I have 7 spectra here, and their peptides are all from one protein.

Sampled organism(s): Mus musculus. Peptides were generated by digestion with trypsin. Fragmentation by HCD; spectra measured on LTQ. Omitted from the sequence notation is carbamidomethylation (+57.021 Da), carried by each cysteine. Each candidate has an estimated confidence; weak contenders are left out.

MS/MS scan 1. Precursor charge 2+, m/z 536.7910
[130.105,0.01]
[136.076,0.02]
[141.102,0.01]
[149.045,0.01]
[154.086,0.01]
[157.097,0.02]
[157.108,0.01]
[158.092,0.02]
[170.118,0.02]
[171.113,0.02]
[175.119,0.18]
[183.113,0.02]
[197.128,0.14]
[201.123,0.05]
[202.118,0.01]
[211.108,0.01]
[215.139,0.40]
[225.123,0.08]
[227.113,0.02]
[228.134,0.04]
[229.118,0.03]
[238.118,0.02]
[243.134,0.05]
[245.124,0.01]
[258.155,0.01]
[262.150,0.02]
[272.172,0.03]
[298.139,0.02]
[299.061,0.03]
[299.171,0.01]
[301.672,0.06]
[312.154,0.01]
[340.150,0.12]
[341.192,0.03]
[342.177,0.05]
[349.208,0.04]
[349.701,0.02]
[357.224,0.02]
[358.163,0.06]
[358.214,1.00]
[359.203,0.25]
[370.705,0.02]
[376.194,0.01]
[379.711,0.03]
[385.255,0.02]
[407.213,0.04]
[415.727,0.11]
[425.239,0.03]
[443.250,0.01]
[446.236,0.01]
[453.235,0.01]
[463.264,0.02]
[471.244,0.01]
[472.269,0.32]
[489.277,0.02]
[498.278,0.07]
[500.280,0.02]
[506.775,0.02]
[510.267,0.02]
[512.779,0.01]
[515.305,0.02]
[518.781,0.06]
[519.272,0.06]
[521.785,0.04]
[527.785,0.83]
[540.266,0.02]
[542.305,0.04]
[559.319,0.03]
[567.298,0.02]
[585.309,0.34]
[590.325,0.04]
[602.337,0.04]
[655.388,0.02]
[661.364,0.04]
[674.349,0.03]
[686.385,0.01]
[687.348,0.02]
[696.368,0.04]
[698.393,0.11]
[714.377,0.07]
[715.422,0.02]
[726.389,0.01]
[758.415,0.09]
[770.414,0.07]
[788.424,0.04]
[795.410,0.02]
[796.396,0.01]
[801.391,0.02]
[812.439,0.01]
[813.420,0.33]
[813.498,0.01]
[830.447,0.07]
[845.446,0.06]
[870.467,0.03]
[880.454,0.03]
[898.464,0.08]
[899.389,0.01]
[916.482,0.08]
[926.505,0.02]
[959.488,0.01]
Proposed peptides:
* EIDLSRPSR | almost certain, 99%
Interpreted peaks:
175.119,y1
262.150,y2
359.203,y3
515.305,y4
258.155,y4^2
602.337,y5
301.672,y5^2
715.422,y6
358.214,y6^2
830.447,y7
415.727,y7^2
472.269,y8^2
243.134,b2
358.163,b3
471.244,b4
714.377,b6
898.464,b8
157.108,y1-H2O
158.092,y1-NH3
245.124,y2-NH3
341.192,y3-H2O
342.177,y3-NH3
498.278,y4-NH3
585.309,y5-NH3
698.393,y6-NH3
349.208,y6-H2O^2
349.701,y6-NH3^2
812.439,y7-H2O
813.420,y7-NH3
407.213,y7-NH3^2
926.505,y8-NH3
463.264,y8-H2O^2
225.123,b2-H2O
340.150,b3-H2O
453.235,b4-H2O
540.266,b5-H2O
696.368,b6-H2O
880.454,b8-H2O
215.139,a2
443.250,a4
686.385,a6
870.467,a8
527.785,precursor-H2O^2
183.113,internal LS-H2O
201.123,internal LS
229.118,internal ID
357.224,internal LSR

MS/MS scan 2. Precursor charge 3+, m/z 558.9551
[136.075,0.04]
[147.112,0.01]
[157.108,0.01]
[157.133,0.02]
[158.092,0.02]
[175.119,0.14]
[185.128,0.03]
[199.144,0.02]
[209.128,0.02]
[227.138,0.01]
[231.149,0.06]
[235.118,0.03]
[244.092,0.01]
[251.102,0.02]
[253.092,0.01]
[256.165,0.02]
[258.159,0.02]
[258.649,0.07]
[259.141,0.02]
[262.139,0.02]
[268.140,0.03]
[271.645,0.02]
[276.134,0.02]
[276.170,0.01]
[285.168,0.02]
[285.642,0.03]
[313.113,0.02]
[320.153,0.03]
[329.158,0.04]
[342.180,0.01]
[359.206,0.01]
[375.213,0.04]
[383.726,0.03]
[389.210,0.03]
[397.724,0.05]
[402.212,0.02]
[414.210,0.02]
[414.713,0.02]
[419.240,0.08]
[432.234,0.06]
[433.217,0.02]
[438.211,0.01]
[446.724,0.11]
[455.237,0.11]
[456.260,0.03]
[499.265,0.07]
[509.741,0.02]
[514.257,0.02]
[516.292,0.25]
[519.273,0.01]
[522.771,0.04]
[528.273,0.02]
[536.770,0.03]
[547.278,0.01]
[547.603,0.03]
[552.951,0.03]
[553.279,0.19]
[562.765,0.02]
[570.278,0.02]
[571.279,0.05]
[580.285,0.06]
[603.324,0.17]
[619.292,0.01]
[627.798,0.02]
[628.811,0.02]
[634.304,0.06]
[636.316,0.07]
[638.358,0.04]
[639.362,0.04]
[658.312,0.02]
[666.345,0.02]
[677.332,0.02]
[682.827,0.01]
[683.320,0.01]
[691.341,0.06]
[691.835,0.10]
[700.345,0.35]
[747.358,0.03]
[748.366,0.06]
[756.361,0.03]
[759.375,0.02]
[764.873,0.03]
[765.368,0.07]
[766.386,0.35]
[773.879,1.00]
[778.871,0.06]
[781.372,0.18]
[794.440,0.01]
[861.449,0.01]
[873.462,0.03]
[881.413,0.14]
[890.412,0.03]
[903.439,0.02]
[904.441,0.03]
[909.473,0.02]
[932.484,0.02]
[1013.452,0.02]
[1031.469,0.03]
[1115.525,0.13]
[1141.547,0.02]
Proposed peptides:
* KFQRPHDYSPPFR | almost certain, 99%
Interpreted peaks:
175.119,y1
419.240,y3
516.292,y4
258.649,y4^2
603.324,y5
766.386,y6
881.413,y7
509.741,y8^2
1115.525,y9
636.316,y10^2
700.345,y11^2
773.879,y12^2
276.170,b2
794.440,b6
397.724,b6^2
909.473,b7
455.237,b7^2
536.770,b8^2
580.285,b9^2
628.811,b10^2
677.332,b11^2
157.108,y1-H2O
158.092,y1-NH3
402.212,y3-NH3
499.265,y4-NH3
627.798,y10-NH3^2
691.341,y11-H2O^2
691.835,y11-NH3^2
764.873,y12-H2O^2
765.368,y12-NH3^2
258.159,b2-H2O
259.141,b2-NH3
389.210,b6-NH3^2
446.724,b7-NH3^2
1141.547,b9-H2O
571.279,b9-H2O^2
552.951,precursor-H2O^3
553.279,precursor-NH3^3
235.118,internal PH
251.102,internal YS
253.092,internal HD
276.134,internal FQ
285.168,internal QR
342.180,internal PPF
432.234,internal FQR
136.075,Imm-Y

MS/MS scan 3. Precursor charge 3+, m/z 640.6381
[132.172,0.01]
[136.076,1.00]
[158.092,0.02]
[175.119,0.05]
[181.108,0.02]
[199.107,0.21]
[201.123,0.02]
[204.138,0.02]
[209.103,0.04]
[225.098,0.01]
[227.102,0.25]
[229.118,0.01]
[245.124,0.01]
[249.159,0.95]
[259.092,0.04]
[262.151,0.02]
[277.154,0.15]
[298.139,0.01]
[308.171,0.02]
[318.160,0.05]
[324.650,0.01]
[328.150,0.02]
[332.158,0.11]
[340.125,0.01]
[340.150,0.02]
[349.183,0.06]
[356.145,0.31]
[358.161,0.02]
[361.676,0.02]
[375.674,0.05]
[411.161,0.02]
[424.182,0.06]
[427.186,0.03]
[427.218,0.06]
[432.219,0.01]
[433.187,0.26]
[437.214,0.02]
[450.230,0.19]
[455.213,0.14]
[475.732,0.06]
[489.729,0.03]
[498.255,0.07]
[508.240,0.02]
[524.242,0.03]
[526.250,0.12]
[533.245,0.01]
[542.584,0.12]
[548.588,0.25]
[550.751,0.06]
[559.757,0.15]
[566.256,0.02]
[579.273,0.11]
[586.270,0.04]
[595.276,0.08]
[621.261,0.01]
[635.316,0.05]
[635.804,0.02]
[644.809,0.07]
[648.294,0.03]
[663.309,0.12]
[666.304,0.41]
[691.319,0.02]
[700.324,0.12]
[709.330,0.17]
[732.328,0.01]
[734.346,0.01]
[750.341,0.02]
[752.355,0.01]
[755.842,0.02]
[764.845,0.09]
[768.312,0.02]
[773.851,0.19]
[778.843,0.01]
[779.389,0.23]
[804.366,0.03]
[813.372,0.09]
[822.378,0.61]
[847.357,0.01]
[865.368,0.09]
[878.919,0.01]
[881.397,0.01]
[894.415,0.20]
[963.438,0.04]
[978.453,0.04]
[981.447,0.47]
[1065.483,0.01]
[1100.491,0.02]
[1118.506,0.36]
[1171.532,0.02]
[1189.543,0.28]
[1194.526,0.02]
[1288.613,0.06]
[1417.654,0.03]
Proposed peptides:
* YLPEEVAHSDISETSSR | almost certain, 99%
Interpreted peaks:
175.119,y1
262.151,y2
349.183,y3
450.230,y4
579.273,y5
666.304,y6
779.389,y7
894.415,y8
981.447,y9
1118.506,y10
559.757,y10^2
1189.543,y11
595.276,y11^2
1288.613,y12
644.809,y12^2
1417.654,y13
709.330,y13^2
773.851,y14^2
822.378,y15^2
548.588,y15^3
878.919,y16^2
277.154,b2
158.092,y1-NH3
245.124,y2-NH3
332.158,y3-NH3
432.219,y4-H2O
648.294,y6-H2O
324.650,y6-H2O^2
963.438,y9-H2O
1100.491,y10-H2O
550.751,y10-H2O^2
1171.532,y11-H2O
586.270,y11-H2O^2
635.804,y12-H2O^2
700.324,y13-H2O^2
764.845,y14-H2O^2
813.372,y15-H2O^2
249.159,a2
181.108,internal AH-CO
199.107,internal PE-CO
201.123,internal IS
209.103,internal AH
225.098,internal HS
227.102,internal PE
229.118,internal EV
259.092,internal EE
308.171,internal VAH
340.125,internal HSD
340.150,internal EEV-H2O
356.145,internal PEE
358.161,internal EEV
411.161,internal AHSD
437.214,internal EVAH
455.213,internal PEEV
526.250,internal PEEVA
663.309,internal PEEVAH
136.076,Imm-Y

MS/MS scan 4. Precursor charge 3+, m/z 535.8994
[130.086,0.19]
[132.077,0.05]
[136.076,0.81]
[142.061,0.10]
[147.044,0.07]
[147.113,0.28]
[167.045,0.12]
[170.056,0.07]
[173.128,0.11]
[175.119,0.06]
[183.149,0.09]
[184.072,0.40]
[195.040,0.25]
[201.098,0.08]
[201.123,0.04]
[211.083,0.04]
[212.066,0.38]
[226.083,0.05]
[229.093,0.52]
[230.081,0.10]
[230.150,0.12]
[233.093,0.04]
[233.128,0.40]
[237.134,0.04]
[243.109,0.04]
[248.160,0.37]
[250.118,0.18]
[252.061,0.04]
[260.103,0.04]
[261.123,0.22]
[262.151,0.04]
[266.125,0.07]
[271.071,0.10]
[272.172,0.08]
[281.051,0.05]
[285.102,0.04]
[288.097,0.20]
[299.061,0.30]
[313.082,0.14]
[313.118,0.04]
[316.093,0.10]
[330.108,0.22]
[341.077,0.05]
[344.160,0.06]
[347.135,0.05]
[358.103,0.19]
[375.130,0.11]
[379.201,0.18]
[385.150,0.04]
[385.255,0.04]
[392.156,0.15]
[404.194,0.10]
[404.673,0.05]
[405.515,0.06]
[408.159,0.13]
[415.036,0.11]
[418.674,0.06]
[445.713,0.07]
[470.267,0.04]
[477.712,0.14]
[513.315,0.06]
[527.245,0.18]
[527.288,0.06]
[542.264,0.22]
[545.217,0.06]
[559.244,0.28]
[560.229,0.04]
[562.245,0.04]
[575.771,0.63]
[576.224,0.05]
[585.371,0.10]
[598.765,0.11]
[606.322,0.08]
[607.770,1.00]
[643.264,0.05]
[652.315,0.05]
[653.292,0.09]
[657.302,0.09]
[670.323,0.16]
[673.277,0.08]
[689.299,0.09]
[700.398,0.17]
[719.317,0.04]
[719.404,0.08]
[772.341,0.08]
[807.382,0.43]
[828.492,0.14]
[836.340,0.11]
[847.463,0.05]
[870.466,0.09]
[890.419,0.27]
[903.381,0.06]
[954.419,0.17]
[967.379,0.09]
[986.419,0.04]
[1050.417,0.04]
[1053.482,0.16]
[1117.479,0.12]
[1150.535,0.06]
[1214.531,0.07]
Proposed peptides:
* NNYPYM(ox)HQYMTK | almost certain, 99%
Interpreted peaks:
147.113,y1
248.160,y2
379.201,y3
542.264,y4
670.323,y5
807.382,y6
404.194,y6^2
954.419,y7
477.712,y7^2
1117.479,y8
559.244,y8^2
1214.531,y9
607.770,y9^2
405.515,y9^3
689.299,y10^2
229.093,b2
392.156,b3
130.086,y1-NH3
230.150,y2-H2O
652.315,y5-H2O
653.292,y5-NH3
890.419,y7-CH4SO
445.713,y7-CH4SO^2
1053.482,y8-CH4SO
527.245,y8-CH4SO^2
1150.535,y9-CH4SO
575.771,y9-CH4SO^2
598.765,y9-H2O^2
657.302,y10-CH4SO^2
211.083,b2-H2O
212.066,b2-NH3
375.130,b3-NH3
201.098,a2
233.093,internal MT
233.128,internal YP-CO
261.123,internal YP
266.125,internal HQ
285.102,internal M(ox)H
408.159,internal PYM(ox)
545.217,internal PYM(ox)H
560.229,internal HQYM
576.224,internal YM(ox)HQ
673.277,internal PYM(ox)HQ
836.340,internal PYM(ox)HQY
136.076,Imm-Y

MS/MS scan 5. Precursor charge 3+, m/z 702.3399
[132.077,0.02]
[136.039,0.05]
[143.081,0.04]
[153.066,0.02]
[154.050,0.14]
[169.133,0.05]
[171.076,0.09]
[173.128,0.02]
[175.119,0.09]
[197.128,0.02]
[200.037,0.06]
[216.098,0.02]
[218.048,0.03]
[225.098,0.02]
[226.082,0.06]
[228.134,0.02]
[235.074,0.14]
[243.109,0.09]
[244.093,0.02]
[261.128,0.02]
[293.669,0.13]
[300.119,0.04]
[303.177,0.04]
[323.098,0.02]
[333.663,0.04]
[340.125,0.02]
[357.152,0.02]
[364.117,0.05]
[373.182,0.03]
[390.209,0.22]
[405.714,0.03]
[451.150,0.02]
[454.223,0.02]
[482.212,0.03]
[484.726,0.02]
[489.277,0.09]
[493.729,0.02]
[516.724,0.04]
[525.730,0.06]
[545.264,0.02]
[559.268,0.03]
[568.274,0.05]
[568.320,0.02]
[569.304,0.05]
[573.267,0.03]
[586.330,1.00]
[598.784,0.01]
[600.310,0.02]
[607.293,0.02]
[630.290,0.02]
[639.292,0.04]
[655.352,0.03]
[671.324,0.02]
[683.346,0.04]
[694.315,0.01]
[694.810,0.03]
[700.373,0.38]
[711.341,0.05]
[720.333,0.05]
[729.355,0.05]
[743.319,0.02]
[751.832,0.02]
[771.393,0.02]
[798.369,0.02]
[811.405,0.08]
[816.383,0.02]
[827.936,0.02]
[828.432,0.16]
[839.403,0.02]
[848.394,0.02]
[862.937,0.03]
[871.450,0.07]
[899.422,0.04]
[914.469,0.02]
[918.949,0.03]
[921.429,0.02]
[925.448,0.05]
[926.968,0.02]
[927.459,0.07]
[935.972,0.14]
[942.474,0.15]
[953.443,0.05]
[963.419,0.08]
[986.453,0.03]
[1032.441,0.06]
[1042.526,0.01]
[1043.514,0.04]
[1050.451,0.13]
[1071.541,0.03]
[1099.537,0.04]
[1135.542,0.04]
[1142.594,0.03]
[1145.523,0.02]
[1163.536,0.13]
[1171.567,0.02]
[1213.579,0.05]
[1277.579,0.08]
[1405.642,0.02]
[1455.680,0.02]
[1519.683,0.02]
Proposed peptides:
* SM(ox)ESLRQDSLNQNPVSQR | almost certain, 99%
Interpreted peaks:
175.119,y1
303.177,y2
390.209,y3
489.277,y4
586.330,y5
293.669,y5^2
700.373,y6
828.432,y7
942.474,y8
1142.594,y10
771.393,y13^2
827.936,y14^2
871.450,y15^2
935.972,y16^2
235.074,b2
364.117,b3
451.150,b4
720.333,b6
848.394,b7
963.419,b8
482.212,b8^2
1050.451,b9
525.730,b9^2
1163.536,b10
1277.579,b11
639.292,b11^2
1405.642,b12
1519.683,b13
373.182,y3-NH3
568.320,y5-H2O
569.304,y5-NH3
683.346,y6-NH3
811.405,y7-NH3
405.714,y7-H2O^2
925.448,y8-NH3
862.937,y15-NH3^2
926.968,y16-H2O^2
927.459,y16-NH3^2
171.076,b2-CH4SO
300.119,b3-CH4SO
899.422,b8-CH4SO
986.453,b9-CH4SO
1032.441,b9-H2O
516.724,b9-H2O^2
1099.537,b10-CH4SO
1145.523,b10-H2O
573.267,b10-H2O^2
1213.579,b11-CH4SO
630.290,b11-H2O^2
694.315,b12-H2O^2
694.810,b12-NH3^2
1455.680,b13-CH4SO
751.832,b13-NH3^2
1135.542,a10
169.133,internal PV-CO
197.128,internal PV
216.098,internal SQ
228.134,internal LN
243.109,internal NQ
244.093,internal QD
357.152,internal NQN

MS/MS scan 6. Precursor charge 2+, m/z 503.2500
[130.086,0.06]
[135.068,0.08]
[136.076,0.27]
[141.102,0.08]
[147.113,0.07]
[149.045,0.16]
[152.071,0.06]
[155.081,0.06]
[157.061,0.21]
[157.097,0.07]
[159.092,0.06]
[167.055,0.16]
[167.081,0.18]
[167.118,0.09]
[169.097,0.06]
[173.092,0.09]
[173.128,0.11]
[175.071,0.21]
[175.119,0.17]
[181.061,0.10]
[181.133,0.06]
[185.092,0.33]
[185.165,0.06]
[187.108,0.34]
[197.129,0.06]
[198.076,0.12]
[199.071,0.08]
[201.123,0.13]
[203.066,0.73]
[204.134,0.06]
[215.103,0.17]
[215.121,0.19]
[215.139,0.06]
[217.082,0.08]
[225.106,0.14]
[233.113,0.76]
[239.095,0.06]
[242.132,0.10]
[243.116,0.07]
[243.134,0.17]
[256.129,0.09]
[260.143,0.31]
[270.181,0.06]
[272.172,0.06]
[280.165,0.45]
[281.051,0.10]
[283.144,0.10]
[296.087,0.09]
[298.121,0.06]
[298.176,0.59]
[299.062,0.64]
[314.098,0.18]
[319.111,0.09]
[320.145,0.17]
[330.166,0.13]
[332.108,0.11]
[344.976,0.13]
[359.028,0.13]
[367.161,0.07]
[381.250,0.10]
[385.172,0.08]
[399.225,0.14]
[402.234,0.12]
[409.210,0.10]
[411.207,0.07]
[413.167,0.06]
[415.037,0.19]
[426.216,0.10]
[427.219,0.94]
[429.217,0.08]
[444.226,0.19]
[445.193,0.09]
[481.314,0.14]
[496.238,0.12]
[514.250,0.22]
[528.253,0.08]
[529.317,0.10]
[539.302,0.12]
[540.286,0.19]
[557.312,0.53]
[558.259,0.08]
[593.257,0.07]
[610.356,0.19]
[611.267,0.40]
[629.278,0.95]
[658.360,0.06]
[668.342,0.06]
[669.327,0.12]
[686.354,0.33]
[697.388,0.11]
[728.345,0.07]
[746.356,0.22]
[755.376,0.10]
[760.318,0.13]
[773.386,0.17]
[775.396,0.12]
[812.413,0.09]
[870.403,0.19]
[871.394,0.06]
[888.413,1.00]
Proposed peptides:
* KMPSIESDV | almost certain, 99%
Interpreted peaks:
233.113,y2
320.145,y3
746.356,y7
260.143,b2
444.226,b4
557.312,b5
686.354,b6
773.386,b7
888.413,b8
215.103,y2-H2O
728.345,y7-H2O
242.132,b2-H2O
243.116,b2-NH3
426.216,b4-H2O
539.302,b5-H2O
540.286,b5-NH3
668.342,b6-H2O
669.327,b6-NH3
755.376,b7-H2O
870.403,b8-H2O
871.394,b8-NH3
529.317,a5
658.360,a6
280.165,internal PSI-H2O
298.176,internal PSI
314.098,internal ESD-H2O
330.166,internal SIE
332.108,internal ESD
427.219,internal PSIE
429.217,internal MPSI
445.193,internal IESD
514.250,internal PSIES
629.278,internal PSIESD

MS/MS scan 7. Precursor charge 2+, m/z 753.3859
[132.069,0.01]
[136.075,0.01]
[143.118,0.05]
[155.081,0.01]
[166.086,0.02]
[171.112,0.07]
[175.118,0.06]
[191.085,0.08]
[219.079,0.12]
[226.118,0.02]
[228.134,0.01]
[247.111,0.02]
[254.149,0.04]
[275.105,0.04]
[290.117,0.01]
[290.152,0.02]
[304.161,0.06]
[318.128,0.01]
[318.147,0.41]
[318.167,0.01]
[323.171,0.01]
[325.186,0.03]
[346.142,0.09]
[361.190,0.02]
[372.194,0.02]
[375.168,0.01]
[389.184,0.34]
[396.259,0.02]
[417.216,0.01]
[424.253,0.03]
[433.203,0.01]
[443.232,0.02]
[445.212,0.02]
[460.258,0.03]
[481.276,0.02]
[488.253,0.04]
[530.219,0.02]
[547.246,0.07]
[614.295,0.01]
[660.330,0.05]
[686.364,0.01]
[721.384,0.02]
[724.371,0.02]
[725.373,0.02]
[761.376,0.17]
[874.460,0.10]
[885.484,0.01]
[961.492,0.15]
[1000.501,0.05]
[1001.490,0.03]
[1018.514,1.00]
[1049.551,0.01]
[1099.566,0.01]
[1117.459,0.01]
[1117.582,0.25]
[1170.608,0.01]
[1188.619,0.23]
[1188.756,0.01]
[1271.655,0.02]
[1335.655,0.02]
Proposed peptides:
* AVM(ox)AVGSLTINEER | almost certain, 99%
Interpreted peaks:
175.118,y1
304.161,y2
433.203,y3
547.246,y4
660.330,y5
761.376,y6
874.460,y7
961.492,y8
1018.514,y9
1117.582,y10
1188.619,y11
1335.655,y12
171.112,b2
318.147,b3
389.184,b4
488.253,b5
530.219,y4-NH3
1000.501,y9-H2O
1001.490,y9-NH3
1099.566,y10-H2O
1170.608,y11-H2O
1271.655,y12-CH4SO
254.149,b3-CH4SO
325.186,b4-CH4SO
424.253,b5-CH4SO
481.276,b6-CH4SO
614.295,b7-H2O
143.118,a2
290.152,a3
361.190,a4
460.258,a5
721.384,precursor-CH4SO^2
191.085,internal M(ox)A-CO
219.079,internal M(ox)A
228.134,internal IN
247.111,internal VM(ox)
375.168,internal M(ox)AVG
417.216,internal VM(ox)AV

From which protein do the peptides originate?
Glutamate receptor ionotropic, NMDA 2A (Grin2a, P35436).

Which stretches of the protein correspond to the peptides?
AVMAVGSLTINEER (505-518), KFQRPHDYSPPFR (669-681), NNYPYMHQYMTK (696-707), SMESLRQDSLNQNPVSQR (1017-1034), YLPEEVAHSDISETSSR (1051-1067), EIDLSRPSR (1301-1309), KMPSIESDV (1456-1464).

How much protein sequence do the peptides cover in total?
92 of 1464 residues; coverage 6%.